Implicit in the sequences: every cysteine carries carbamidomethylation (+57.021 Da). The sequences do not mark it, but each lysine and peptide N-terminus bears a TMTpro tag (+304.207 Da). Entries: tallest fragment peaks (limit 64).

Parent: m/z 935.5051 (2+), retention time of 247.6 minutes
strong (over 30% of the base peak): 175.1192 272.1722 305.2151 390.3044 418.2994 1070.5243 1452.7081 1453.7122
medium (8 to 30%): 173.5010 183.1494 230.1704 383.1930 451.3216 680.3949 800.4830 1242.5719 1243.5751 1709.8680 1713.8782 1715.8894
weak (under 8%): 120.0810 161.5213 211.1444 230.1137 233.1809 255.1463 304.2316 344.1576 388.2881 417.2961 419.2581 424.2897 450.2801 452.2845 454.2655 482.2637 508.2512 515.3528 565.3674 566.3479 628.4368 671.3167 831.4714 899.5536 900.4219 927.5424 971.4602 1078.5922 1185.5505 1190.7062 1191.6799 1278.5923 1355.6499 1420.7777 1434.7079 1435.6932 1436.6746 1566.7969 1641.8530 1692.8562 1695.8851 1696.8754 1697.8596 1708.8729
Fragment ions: 175.1192 y1 | 508.2512 y4 | 671.3167 y5 | 900.4219 y7 | 971.4602 y8 | 1070.5243 y9 | 1185.5505 y10 | 1242.5719 y11 | 1355.6499 y12 | 1452.7081 y13 | 418.2994 b1 | 515.3528 b2 | 628.4368 b3 | 800.4830 b5 | 899.5536 b6 | 1695.8851 b13 | 344.1576 y3-NH3 | 1434.7079 y13-H2O | 1435.6932 y13-NH3 | 390.3044 a1 | 183.1494 internal PI-CO | 211.1444 internal PI | 230.1137 internal TQ | 383.1930 internal PIGD | 482.2637 internal PIGDV | 120.0810 imm F | 305.2151 tag ion | 1243.5751 y11+i | 1696.8754 b13+i
Best hit: LPIGDVATQYFADR [confident]
Mods: only the fixed ones | Elemental formula: C79[13C]7H133N19[15N]2O25 | Theoretical neutral mass: 1868.9957 Da | Precursor mass error: -0.0 ppm | Share of listed intensity explained: 56% | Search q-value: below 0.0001 | Taxon: Mus musculus | Order not fixed by the main ion series: T8-Q9, F11-D13

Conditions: Sample: Mus musculus. Digest: trypsin. Run on Orbitrap Fusion, fragmented with HCD.